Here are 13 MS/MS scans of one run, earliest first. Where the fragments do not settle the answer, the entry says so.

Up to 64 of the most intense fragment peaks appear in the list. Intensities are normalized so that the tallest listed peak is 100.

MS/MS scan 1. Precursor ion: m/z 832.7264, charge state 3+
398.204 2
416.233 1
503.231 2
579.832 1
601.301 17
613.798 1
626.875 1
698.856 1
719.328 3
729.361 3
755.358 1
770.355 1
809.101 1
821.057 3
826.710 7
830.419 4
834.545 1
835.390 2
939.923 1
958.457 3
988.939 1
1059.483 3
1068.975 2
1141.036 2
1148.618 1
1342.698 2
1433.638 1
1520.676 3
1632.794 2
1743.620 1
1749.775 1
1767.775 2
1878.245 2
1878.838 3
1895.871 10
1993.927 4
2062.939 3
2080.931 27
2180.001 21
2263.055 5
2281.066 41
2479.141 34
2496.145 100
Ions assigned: 601.301 = y6, 729.361 = y7 +Q, 958.457 = y9 +QT, 1059.483 = y10 +T, 1993.927 = y19, 2080.931 = y20 +S, 2180.001 = y21 +V, 2281.066 = y22 +T, 1141.036 = y22++, 503.231 = b5, 719.328 = b14++, 1895.871 = b18, 1068.975 = b21++ +PGS, 613.798 = y12-H2O++, 988.939 = y19-NH3++, 2062.939 = y20-H2O, 2263.055 = y22-H2O, 398.204 = b4-H2O, 1520.676 = b15-H2O, 1749.775 = b17-H2O, 1878.838 = b18-NH3, 939.923 = b18-NH3++, 826.710 = p-H2O+++, 2496.145 = p
Peptide: SQTVSHGGAR[Methyl]EQGQTQTQPGSGQR
ID confidence: speculative, 25%
Close rivals: SQTVSHGGARE[Methyl]QGQTQTQPGSGQR (speculative, 15%)

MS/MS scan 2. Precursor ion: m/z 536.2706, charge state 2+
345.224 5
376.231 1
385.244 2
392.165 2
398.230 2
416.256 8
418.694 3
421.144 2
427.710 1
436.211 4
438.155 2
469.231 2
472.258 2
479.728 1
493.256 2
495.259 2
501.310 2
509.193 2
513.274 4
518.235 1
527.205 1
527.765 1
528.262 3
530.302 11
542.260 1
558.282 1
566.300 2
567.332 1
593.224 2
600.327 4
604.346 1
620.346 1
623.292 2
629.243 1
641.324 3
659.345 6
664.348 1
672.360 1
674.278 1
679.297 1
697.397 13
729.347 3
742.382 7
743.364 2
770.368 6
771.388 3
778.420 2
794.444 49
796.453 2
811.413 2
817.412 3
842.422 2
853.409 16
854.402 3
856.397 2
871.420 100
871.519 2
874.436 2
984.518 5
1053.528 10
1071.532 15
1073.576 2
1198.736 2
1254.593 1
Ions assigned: 345.224 = y3 +GLR, 416.256 = y4 +A, 530.302 = y5 +N, 659.345 = y6 +E, 742.382 = y7 +T[Dehydrated], 871.420 = y8 +E, 436.211 = y8++, 984.518 = y9 +L, 513.274 = y5-NH3, 641.324 = y6-H2O, 853.409 = y8-H2O, 854.402 = y8-NH3, 427.710 = y8-NH3++, 527.765 = p-NH3++, 1071.532 = p
Peptide: SLET[Dehydrated]ENAGLR
ID confidence: tentative, 55%
Close rivals: SLE[Dehydrated]TENAGLR (speculative, 35%)

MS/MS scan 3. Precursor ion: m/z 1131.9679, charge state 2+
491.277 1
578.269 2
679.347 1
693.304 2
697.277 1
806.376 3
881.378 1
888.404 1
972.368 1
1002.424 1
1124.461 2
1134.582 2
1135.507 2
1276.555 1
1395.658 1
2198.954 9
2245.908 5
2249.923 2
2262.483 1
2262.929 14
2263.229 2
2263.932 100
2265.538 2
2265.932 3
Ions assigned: 578.269 = y6, 693.304 = y7 +D, 806.376 = y8 +L, 2262.929 = p
Peptide: LMTIM[Dioxidation]DSM[Oxidation]NDQELDSTDGAK
ID confidence: speculative, 15%
Close rivals: LM[Dioxidation]TIMDSM[Oxidation]NDQELDSTDGAK (speculative, 10%); LM[Dioxidation]TIM[Oxidation]DSMNDQELDSTDGAK (speculative, 10%)

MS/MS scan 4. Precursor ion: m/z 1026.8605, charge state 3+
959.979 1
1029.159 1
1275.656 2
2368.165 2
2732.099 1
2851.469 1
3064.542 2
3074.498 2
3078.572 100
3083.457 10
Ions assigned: 1275.656 = y11, 2851.469 = y25, 959.979 = b17++, 3078.572 = p
Peptide: VQQLQISVDQHGDNLKN[Deamidated]TKSEIAELNR
ID confidence: speculative, 35%
Close rivals: VQQLQISVDQHGDNLKNTKSEIAELN[Deamidated]R (speculative, 15%)

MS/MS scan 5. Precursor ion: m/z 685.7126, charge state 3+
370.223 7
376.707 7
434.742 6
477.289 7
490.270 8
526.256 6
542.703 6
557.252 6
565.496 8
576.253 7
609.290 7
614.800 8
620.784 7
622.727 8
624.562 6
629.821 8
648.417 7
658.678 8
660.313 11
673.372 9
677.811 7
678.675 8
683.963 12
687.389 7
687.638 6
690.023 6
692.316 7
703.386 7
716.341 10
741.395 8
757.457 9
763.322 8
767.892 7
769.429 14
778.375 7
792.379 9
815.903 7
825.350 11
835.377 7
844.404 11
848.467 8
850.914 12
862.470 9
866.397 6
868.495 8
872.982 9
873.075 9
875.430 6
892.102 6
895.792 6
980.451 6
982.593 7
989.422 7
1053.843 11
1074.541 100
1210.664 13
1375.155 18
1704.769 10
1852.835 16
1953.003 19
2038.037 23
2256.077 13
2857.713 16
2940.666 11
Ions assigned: 848.467 = y8, 1074.541 = y10 +PE, 769.429 = b7, 868.495 = b8 +V, 434.742 = b8++, 376.707 = b7-NH3++, 767.892 = b15-NH3++, 872.982 = b17-NH3++
Peptide: PKQTQVSVLPEGGETPLFK
ID confidence: tentative, 45%

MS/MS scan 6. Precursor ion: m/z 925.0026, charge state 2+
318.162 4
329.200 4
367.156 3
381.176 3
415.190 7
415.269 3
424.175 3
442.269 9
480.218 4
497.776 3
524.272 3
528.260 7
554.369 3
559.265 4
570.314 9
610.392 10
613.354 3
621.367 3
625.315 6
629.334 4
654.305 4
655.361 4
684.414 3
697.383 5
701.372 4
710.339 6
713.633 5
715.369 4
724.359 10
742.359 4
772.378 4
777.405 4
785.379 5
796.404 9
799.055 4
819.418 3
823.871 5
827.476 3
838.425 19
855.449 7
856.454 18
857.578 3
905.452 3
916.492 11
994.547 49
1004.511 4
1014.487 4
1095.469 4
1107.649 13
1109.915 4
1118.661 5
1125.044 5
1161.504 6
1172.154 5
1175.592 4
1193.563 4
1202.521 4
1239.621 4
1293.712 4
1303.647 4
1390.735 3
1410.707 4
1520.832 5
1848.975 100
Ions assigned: 610.392 = y6, 994.547 = y10, 497.776 = y10++, 1107.649 = y11 +I, 1520.832 = y15, 442.269 = b4, 742.359 = b7 +N[Deamidated]GQ, 855.449 = b8 +I, 1239.621 = b12, 1390.735 = y14-NH3, 724.359 = b7-H2O, 838.425 = b8-NH3, 916.492 = p-NH3++, 381.176 = int EGPP
Peptide: TLNIN[Deamidated]GQIPTGEGPPLVK
ID confidence: tentative, 55%
Close rivals: TLNINGQ[Deamidated]IPTGEGPPLVK (speculative, 25%)

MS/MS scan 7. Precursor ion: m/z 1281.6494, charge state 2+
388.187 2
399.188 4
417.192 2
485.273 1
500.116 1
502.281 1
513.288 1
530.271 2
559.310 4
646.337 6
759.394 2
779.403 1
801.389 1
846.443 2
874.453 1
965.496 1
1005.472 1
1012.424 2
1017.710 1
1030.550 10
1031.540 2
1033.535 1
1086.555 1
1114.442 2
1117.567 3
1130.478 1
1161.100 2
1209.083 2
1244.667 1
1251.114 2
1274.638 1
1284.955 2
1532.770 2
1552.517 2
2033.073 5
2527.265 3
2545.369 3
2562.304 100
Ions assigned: 559.310 = y5, 646.337 = y6 +S, 846.443 = y8 +SL, 1030.550 = y10 +PS, 1244.667 = y12 +TL, 417.192 = b4, 530.271 = b5 +L, 801.389 = b8 +PSS, 1532.770 = b15, 399.188 = b4-H2O, 502.281 = a5, 2562.304 = p
Peptide: EISSLPSSTVTSETLPSSLSPSVEK
ID confidence: good, 90%
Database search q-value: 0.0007

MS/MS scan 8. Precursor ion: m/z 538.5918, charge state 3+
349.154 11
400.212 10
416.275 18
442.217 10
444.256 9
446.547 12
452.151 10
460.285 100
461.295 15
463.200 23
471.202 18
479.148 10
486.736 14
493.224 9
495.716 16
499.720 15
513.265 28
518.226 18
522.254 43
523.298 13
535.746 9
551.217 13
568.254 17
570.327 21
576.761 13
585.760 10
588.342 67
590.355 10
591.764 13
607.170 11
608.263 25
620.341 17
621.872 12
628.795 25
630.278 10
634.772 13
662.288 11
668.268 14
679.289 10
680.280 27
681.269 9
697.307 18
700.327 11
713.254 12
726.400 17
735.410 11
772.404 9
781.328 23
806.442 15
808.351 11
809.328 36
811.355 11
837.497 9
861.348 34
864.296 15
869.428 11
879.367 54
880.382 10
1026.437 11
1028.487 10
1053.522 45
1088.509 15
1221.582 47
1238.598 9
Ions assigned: 460.285 = y4, 588.342 = y5 +Q, 735.410 = y6 +F, 806.442 = y7 +A, 680.280 = b6, 879.367 = b8 +QA, 1026.437 = b9 +F, 570.327 = y5-H2O, 861.348 = b8-H2O
Peptide: EAINVEQAFQTIAR with an aluminium ion in place of three protons (+23.958 Da) (unlocalised)
ID confidence: tentative, 40%

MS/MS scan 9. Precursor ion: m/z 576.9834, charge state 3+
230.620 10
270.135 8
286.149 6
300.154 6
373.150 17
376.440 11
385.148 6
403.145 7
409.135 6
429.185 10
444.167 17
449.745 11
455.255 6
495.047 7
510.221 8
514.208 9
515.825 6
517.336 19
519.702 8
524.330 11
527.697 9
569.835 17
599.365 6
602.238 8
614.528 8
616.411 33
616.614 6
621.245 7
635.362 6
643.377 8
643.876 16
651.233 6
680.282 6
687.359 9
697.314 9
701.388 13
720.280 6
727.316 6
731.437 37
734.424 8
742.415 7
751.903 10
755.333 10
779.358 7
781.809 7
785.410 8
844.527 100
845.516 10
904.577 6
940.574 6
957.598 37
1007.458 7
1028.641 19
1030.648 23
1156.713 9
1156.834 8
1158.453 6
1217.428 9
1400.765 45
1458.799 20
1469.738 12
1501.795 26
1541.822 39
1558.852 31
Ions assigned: 517.336 = y4, 616.411 = y5 +V, 731.437 = y6 +D, 844.527 = y7 +I, 957.598 = y8 +I, 1028.641 = y9 +A, 1156.713 = y10 +Q, 643.377 = y11++ +E, 1400.765 = y12 +N[Deamidated], 1501.795 = y13 +T, 1558.852 = y14 +G, 940.574 = y8-NH3, 742.415 = y13-H2O++, 1541.822 = y14-NH3, 755.333 = b8-NH3, 403.145 = int GTN[Deamidated]E, 444.167 = int N[Deamidated]EQA
Peptide: GIGTN[Deamidated]EQAIIDVLTKR
ID confidence: good, 85%
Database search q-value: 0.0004

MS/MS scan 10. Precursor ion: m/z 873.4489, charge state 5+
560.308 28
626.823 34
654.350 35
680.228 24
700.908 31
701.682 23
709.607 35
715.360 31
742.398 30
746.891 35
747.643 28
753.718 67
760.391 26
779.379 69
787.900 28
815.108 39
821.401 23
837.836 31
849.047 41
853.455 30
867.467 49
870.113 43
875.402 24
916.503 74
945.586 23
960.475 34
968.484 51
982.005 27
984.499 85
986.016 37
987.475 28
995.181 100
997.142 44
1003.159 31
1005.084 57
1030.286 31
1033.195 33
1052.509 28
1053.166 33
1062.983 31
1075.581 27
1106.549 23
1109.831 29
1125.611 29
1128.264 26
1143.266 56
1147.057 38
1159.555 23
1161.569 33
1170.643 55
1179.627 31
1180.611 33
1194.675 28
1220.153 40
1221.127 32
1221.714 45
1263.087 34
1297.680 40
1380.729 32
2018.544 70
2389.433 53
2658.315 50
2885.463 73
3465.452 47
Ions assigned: -
Peptide: unknown

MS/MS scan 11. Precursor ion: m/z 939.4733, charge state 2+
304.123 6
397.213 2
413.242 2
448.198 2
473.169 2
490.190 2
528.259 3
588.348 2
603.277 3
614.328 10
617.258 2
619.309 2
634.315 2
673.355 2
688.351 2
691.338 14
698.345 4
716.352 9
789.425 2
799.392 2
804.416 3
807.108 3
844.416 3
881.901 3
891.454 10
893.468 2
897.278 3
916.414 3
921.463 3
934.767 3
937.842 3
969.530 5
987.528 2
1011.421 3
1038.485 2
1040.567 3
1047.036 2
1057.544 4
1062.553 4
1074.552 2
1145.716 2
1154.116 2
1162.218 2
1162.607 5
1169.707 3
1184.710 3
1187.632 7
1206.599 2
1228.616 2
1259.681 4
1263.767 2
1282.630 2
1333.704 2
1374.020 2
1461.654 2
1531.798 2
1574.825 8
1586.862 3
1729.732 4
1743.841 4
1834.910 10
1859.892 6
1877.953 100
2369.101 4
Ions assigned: 634.315 = y5, 691.338 = y6 +G, 804.416 = y7 +I, 891.454 = y8 +S, 1162.607 = y11 +TGL, 1574.825 = y15, 603.277 = b5, 716.352 = b6 +L, 987.528 = b9 +TGL, 1074.552 = b10 +S, 1187.632 = b11 +I, 698.345 = b6-H2O, 799.392 = b7-H2O, 1877.953 = p
Peptide: TW[Oxidation]IEGLTGLSIGPDFQK
ID confidence: tentative, 40%

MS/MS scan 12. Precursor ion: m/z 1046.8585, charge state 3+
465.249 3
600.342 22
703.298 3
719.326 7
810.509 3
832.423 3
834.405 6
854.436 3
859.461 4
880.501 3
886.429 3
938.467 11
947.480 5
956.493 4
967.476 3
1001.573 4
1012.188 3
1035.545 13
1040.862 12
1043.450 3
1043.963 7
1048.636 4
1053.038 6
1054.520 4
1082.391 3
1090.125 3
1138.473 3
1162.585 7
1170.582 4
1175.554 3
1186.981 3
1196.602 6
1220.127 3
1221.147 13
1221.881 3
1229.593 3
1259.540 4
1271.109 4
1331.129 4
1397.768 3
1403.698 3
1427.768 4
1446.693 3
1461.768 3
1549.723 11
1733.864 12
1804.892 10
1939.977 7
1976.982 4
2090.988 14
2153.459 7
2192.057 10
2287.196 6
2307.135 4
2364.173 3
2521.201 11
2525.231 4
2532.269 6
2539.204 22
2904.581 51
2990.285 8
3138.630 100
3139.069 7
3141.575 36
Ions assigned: -
Peptide: no confident match

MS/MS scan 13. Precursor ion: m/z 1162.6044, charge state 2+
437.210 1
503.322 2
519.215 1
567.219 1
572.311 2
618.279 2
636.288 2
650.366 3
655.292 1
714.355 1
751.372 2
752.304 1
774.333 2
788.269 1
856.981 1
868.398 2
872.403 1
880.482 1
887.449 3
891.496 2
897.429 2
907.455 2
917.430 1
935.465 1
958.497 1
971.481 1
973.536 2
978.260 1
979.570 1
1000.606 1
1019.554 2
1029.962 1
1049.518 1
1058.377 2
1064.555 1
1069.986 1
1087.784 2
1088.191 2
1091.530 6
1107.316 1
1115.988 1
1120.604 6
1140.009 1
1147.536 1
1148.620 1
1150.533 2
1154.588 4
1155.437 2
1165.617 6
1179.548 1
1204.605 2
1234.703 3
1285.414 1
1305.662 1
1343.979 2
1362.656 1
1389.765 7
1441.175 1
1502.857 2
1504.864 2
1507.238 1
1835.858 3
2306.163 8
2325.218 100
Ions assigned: 891.496 = y7, 1019.554 = y9 +GA, 1120.604 = y10 +T, 1389.765 = y13 +GVL, 1502.857 = y14 +L, 973.536 = y19++, 636.288 = b7, 935.465 = b10 +DAL, 1091.530 = b12 +GV, 1204.605 = b13 +L, 1305.662 = b14 +T, 519.215 = b6-H2O, 618.279 = b7-H2O, 917.430 = b10-H2O, 907.455 = a10
Peptide: GFSSGTVDALGVLTGAQLFSLQK[Formyl]
ID confidence: speculative, 35%
Close rivals: GFSSGTVDALGVLTGAQLFS[Formyl]LQK (speculative, 5%)

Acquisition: The sample originates from Homo sapiens. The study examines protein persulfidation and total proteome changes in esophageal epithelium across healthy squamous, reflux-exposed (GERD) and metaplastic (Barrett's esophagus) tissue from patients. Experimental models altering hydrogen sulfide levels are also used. Sample conditions: material: esophageal biopsy. The digesting enzyme was trypsin. The data come from timsTOF Pro 2.